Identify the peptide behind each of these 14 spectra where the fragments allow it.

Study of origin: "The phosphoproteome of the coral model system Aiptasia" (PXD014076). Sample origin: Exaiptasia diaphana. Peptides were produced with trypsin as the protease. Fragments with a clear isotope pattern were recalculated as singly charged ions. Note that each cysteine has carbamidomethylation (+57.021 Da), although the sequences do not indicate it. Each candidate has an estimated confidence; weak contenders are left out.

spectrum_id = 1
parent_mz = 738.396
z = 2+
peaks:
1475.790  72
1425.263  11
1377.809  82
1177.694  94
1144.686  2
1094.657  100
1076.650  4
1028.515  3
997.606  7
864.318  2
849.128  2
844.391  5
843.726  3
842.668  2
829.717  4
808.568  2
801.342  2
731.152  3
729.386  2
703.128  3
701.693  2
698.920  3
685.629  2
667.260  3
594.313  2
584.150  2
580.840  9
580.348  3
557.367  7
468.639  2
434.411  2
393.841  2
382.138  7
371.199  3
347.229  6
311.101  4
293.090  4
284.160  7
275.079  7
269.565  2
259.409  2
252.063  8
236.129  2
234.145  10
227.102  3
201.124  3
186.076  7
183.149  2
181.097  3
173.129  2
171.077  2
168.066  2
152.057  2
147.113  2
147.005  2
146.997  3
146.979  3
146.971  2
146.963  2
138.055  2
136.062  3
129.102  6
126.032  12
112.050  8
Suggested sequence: SLT[+79.9663]PPSKQPILSK [80%]; S[+79.9663]LTPPSKQPILSK [15%]
Too few site-determining ions to place the modification firmly.
Fragment annotation, assuming the first:
ion	m/z
y10+	1094.66
y11-H3PO4+	1177.69
precursor+	1475.79
y2+	234.15
b3+	382.14
y9+	997.61
y5+	557.37
b3-H3PO4+	284.16
y3+	347.23
y1-H2O+	129.10
y10-H2O+	1076.65
b2+	201.12
a2+	173.13
y1+	147.11
precursor-H2O++	729.39

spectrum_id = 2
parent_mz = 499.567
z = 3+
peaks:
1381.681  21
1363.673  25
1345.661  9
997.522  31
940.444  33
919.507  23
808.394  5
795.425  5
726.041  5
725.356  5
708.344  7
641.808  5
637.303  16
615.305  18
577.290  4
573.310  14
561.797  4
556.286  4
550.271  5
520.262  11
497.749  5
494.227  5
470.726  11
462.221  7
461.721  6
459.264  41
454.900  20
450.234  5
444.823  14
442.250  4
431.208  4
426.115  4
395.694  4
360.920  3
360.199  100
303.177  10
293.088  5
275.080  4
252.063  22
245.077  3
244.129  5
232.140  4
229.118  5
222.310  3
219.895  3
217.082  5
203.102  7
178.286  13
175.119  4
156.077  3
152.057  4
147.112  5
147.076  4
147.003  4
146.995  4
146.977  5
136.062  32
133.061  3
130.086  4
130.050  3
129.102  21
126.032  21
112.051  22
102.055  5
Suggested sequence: VERS[+79.9663]PSSTNVGAGR [40%]; VERSPS[+79.9663]STNVGAGR [30%]; VERSPSS[+79.9663]TNVGAGR [20%]
Too few site-determining ions to place the modification firmly.
Fragment annotation, assuming the first:
ion	m/z
y4+	360.20
y5+	459.26
b9-H3PO4+	940.44
y6+	573.31
b10-H3PO4++	520.26
b9-H3PO4++	470.73
y3+	303.18
b7-H3PO4+	725.36
b2+	229.12
imm(E)	102.06
y2+	232.14
y6-NH3+	556.29
y1+	175.12

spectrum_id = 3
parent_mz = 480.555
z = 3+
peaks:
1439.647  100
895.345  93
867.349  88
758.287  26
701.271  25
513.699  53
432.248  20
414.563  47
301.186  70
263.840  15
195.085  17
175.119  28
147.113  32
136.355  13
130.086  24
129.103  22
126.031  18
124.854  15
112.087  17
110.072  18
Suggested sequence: VRY[+79.9663]SDGHMIPGK [95%]
Modifications: phosphorylation on Y3
Intensity explained: 77%
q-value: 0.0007
Fragment annotation:
ion	m/z
precursor+	1439.65
b7+	895.35
a7+	867.35
y3+	301.19
b8++	513.70
y1+	147.11
b6+	758.29
b5+	701.27
y1-NH3+	130.09
y1-H2O+	129.10
imm(H)	110.07
imm(R-NH3)	112.09

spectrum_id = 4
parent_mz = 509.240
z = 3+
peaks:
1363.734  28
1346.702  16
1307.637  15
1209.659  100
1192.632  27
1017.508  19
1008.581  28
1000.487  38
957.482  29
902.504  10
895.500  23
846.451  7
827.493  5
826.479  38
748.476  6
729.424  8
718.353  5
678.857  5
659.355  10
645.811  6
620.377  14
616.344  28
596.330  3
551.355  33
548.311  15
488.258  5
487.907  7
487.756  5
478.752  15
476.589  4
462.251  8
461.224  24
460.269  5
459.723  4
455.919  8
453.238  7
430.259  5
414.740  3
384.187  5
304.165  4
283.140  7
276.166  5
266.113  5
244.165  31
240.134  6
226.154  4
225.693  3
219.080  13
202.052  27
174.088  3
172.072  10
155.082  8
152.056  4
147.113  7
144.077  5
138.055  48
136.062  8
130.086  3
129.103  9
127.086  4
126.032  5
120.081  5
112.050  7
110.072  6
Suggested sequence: AM[+15.9949]NSLS[+79.9663]PLSRPEK [95%]
Modifications: oxidation on M2 and phosphorylation on S6
Intensity explained: 37%
Fragment annotation:
ion	m/z
y11-H3PO4+	1209.66
y7+	826.48
y5+	616.34
y9-H3PO4+	1008.58
y8-H3PO4+	895.50
y10-H3PO4++	548.31
y11+	1307.64
b2+	219.08
y1-H2O+	129.10
b2-CH4SO+	155.08
y6+	729.42
y1+	147.11
precursor-CH4SO+++	487.91
y11-NH3++	645.81
y12-H3PO4++	678.86
y1-NH3+	130.09

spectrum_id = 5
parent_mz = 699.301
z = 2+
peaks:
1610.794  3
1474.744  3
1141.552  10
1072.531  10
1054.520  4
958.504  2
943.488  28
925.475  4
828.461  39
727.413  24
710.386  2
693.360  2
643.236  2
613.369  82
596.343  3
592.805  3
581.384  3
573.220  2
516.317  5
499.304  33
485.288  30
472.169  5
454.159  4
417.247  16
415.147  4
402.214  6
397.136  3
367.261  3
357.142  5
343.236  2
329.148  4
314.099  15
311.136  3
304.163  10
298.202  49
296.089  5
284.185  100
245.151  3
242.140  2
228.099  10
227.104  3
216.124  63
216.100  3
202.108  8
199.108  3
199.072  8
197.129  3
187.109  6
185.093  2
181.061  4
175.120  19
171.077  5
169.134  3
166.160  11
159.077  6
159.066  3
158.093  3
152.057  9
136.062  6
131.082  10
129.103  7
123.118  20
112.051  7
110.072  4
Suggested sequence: SAS[+79.9663]EDTNPVLER [98%]
Modifications: phosphorylation on S3
Intensity explained: 39%
Fragment annotation:
ion	m/z
y5+	613.37
y7+	828.46
y8+	943.49
y6+	727.41
y1+	175.12
y3+	417.25
a2+	131.08
y10-H3PO4+	1141.55
y9+	1072.53
y2+	304.16
b3-H3PO4+	228.10
b2+	159.08
y4+	516.32
b4-H3PO4+	357.14
b5-H3PO4+	472.17
y9-H2O+	1054.52
y8-H2O+	925.48
y5-NH3+	596.34
y1-NH3+	158.09
y6-NH3+	710.39
b6-H3PO4+	573.22

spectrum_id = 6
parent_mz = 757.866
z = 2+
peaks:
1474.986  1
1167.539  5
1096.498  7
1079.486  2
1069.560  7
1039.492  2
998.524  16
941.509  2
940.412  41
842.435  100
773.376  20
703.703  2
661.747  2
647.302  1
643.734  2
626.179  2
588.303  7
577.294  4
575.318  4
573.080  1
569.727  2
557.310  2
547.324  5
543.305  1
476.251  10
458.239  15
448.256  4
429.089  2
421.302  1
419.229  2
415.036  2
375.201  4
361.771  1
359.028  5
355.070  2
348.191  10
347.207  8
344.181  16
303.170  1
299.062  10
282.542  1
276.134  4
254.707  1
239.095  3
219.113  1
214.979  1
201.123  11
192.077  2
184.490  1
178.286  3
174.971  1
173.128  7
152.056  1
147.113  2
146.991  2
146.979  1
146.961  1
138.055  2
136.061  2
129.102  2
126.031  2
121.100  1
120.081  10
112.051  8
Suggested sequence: SLFAGVPS[+79.9663]VGGNTTK [95%]
Modifications: phosphorylation on S8
Intensity explained: 68%
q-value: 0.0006
Fragment annotation:
ion	m/z
y9-H3PO4+	842.44
y9+	940.41
y11-H3PO4+	998.52
b5-H2O+	458.24
b2+	201.12
b5+	476.25
imm(F)	120.08
b3+	348.19
a2+	173.13
y11+	1096.50
y12-H3PO4+	1069.56
y12+	1167.54
a6+	547.32
b6+	575.32
FAGV internal	375.20
a5+	448.26
FAG internal	276.13
y6+	577.29
b6-H2O+	557.31
y10-H3PO4+	941.51
y1+	147.11
b4+	419.23
y1-H2O+	129.10
FA internal	219.11

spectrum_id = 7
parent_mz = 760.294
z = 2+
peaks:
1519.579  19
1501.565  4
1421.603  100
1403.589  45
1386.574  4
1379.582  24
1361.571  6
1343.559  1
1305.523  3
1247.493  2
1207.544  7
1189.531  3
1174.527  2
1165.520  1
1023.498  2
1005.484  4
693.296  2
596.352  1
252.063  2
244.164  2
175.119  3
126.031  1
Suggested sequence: [+42.0106]-GDS[+79.9663]DEEYDRRR [90%]
Modifications: acetylation on the N-terminus and phosphorylation on S3
Intensity explained: 17%
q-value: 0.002
Fragment annotation:
ion	m/z
precursor+	1519.58
y9-H3PO4+	1207.54
y7-H2O+	1005.48
y1+	175.12
y9+	1305.52
y7+	1023.50
b10-H3PO4+	1247.49

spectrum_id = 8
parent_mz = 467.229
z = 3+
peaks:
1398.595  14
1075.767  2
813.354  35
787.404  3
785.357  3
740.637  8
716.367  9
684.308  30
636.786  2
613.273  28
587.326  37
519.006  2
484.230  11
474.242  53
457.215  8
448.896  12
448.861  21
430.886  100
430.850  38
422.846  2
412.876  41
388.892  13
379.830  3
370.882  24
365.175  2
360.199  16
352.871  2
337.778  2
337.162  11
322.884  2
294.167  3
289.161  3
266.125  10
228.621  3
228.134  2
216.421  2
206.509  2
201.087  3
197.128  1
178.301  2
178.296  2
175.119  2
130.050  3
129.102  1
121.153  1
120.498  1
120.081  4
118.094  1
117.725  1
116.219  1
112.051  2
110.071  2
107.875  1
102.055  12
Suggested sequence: HQAFEAELNANR [99%]
Modifications: none
Intensity explained: 47%
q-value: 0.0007
Fragment annotation:
ion	m/z
y4+	474.24
y5+	587.33
b7+	813.35
b6+	684.31
b5+	613.27
y3+	360.20
imm(E)	102.06
b3+	337.16
b4+	484.23
b2+	266.13
y6+	716.37
y4-NH3+	457.22
imm(F)	120.08
a7+	785.36
y5++	294.17
y2+	289.16
y7+	787.40
EA internal	201.09
imm(H)	110.07
y1+	175.12
LN internal	228.13

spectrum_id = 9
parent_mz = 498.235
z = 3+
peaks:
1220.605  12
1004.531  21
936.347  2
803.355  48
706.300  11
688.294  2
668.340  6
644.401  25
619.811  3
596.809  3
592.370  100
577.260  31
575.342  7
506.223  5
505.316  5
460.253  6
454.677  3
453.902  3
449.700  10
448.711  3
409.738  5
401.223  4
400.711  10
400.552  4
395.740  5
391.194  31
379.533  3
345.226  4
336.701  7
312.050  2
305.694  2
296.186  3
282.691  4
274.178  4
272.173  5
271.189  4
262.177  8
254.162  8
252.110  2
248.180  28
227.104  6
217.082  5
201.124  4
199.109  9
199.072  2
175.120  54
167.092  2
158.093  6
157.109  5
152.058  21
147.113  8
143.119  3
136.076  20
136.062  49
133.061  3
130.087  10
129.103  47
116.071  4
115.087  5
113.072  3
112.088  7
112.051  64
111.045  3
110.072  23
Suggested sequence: RRPLS[+79.9663]PEADSER [99%]
Modifications: phosphorylation on S5
Intensity explained: 47%
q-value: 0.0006
Fragment annotation:
ion	m/z
b5-H3PO4+	592.37
y1+	175.12
y7+	803.36
y3+	391.19
y5+	577.26
b9-H3PO4+	1004.53
b11-H3PO4+	1220.61
y6+	706.30
PE-CO internal	199.11
b4++	262.18
RP internal	254.16
imm(R-NH3)	112.09
PE internal	227.10
y1-NH3+	158.09
y4+	506.22
SE internal	217.08
b7-H3PO4++	409.74
b2++	157.11
y11-H3PO4++	619.81
b2-NH3+	296.19
y6-H2O+	688.29
SE-H2O internal	199.07

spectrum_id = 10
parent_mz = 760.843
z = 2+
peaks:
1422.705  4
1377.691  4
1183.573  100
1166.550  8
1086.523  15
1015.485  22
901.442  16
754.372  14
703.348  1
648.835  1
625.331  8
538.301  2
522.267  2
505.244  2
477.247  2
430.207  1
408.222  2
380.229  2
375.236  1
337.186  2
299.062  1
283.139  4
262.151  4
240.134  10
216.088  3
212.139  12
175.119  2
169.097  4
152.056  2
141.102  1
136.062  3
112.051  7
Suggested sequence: GS[+79.9663]LPANFESYISR [99%]
Modifications: phosphorylation on S2
Intensity explained: 84%
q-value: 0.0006
Fragment annotation:
ion	m/z
y10+	1183.57
y8+	1015.49
y7+	901.44
y9+	1086.52
y6+	754.37
b3-H3PO4+	240.13
y10-NH3+	1166.55
y5+	625.33
PA internal	169.10
y2+	262.15
PAN internal	283.14
b5-H3PO4+	408.22
b6-H3PO4+	522.27
b4-H3PO4+	337.19
y4+	538.30
y1+	175.12
y3+	375.24
PA-CO internal	141.10
y11++	648.84
PANF internal	430.21

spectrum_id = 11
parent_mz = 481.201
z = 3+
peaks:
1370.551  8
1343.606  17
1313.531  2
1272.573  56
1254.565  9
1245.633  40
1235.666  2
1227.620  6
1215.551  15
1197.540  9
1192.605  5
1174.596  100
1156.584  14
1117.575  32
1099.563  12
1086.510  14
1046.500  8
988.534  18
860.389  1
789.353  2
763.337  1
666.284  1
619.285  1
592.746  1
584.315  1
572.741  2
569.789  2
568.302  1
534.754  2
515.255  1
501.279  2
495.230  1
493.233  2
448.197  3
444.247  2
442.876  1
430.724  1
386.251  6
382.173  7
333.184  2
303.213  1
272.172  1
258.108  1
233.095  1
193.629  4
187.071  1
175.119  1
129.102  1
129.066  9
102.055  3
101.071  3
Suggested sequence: AGETRFT[+79.9663]DT[+79.9663]RK [95%]
Modifications: phosphorylation on T7 and phosphorylation on T9
Intensity explained: 30%
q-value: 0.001
Fragment annotation:
ion	m/z
y10-H3PO4+	1272.57
y9-H3PO4+	1215.55
y8-H3PO4+	1086.51
b2+	129.07
y10+	1370.55
y3-H3PO4+	386.25
y3-H3PO4++	193.63
a2+	101.07
imm(E)	102.06
y9+	1313.53
y4-H3PO4+	501.28
y7-H3PO4++	493.23
b5+	515.26
y2+	303.21
y1-H2O+	129.10
y8++	592.75
b8-H3PO4+	860.39
b3+	258.11

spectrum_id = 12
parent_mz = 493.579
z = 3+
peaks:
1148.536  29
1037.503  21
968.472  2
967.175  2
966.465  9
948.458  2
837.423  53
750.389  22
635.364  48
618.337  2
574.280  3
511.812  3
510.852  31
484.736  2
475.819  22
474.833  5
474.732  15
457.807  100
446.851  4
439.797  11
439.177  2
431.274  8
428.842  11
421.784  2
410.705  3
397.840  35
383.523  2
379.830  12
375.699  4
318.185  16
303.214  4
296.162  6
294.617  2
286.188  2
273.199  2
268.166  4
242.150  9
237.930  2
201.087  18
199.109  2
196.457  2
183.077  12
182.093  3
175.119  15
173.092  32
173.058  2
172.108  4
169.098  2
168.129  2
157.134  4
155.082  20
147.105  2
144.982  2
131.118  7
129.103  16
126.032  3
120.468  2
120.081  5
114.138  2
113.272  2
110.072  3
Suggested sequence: EALQAESDGFQKR [99%]
Modifications: none
Intensity explained: 51%
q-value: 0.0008
Fragment annotation:
ion	m/z
y7+	837.42
y5+	635.36
a2+	173.09
y10-NH3+	1148.54
y6+	750.39
y9+	1037.50
b2+	201.09
y5++	318.19
y8-H2O++	474.73
y1+	175.12
b2-H2O+	183.08
LQ internal	242.15
y8+	966.47
y3+	431.27
b3-H2O+	296.16
imm(F)	120.08
y2+	303.21
y6++	375.70
y10-H2O++	574.28
y7-NH3++	410.71
y5-NH3+	618.34
y8-H2O+	948.46
y2-NH3+	286.19
DG internal	173.06

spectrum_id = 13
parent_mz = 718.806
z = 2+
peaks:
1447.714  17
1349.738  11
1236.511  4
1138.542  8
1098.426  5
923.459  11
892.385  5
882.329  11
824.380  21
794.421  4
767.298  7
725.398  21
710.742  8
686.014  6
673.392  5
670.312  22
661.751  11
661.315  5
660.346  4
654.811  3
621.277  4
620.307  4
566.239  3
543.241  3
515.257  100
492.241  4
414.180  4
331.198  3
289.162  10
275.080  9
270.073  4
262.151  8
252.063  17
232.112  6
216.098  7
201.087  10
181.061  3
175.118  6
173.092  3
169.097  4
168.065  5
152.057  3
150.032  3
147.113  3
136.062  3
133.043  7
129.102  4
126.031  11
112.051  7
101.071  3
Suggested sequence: AESQES[+79.9663]PIPENR [99%]
Modifications: phosphorylation on S6
Intensity explained: 48%
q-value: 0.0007
Fragment annotation:
ion	m/z
y4+	515.26
y6+	725.40
b8-H3PO4+	824.38
y8-H3PO4+	923.46
y2+	289.16
b2+	201.09
y10-H3PO4+	1138.54
SQ internal	216.10
y1+	175.12
y7+	892.39
y7-H3PO4+	794.42
y10+	1236.51
y9-H2O++	566.24
a2+	173.09
imm(Q)	101.07

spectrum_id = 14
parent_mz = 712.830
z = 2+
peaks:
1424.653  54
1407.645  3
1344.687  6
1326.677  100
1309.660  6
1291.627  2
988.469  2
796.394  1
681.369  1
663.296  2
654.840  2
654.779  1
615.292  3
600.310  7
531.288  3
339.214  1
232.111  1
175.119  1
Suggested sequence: RLS[+79.9663]NLDDEVQR [90%]
Modifications: phosphorylation on S3
Intensity explained: 32%
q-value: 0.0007
Fragment annotation:
ion	m/z
precursor+	1424.65
y4+	531.29
y8+	988.47
b6-H3PO4+	681.37
b7-H3PO4+	796.39
y1+	175.12
b3-H3PO4+	339.21